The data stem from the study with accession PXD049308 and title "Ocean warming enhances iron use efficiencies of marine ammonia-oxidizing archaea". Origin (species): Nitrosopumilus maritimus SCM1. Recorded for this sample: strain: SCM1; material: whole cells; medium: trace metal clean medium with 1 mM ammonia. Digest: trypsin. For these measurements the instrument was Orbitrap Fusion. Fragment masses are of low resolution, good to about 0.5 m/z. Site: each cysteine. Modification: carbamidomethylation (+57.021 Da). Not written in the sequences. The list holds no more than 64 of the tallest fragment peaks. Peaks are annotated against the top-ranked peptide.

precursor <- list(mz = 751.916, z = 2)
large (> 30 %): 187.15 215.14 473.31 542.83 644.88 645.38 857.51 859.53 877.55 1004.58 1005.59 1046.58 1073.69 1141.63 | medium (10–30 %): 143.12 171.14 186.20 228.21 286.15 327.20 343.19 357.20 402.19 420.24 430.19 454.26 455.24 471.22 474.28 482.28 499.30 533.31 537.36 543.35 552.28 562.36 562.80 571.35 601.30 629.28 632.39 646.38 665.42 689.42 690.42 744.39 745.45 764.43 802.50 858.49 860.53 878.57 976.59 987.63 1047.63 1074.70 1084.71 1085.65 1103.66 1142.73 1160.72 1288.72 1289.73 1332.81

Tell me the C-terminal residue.
K, that is, lysine.

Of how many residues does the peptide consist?
Length: 15 residues.

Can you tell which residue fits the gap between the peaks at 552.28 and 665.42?
Gap: 113.14 | Match: leucine or isoleucine (L/I) | Residue mass: 113.08

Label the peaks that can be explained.
m/z 552.28: y5+
m/z 665.42: y6+ +L
m/z 764.43: y7+ +V
m/z 877.55: y8+ +I
m/z 976.59: y9+ +V
m/z 1073.69: y10+ +P
m/z 537.36: y10++
m/z 1160.72: y11+ +S
m/z 1332.81: y13+ +GD
m/z 171.14: b2+ +VA
m/z 228.21: b3+ +G
m/z 343.19: b4+ +D
m/z 430.19: b5+ +S
m/z 420.24: y4-H2O+
m/z 143.12: a2+
m/z 402.19: a5+
m/z 499.30: a6+
m/z 878.57: y8+ isotope
m/z 1074.70: y10+ isotope

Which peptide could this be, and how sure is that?
VAGDSPVIVLNGFSK (99%)

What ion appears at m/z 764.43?
m/z 764.43 is due to y7+, that is, the last 7 residues (VLNGFSK), charge 1+.

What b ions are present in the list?
b2, b3, b4 and b5.

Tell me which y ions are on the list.
y5, y6, y7, y8, y9, y10, y11 and y13.

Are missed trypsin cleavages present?
None.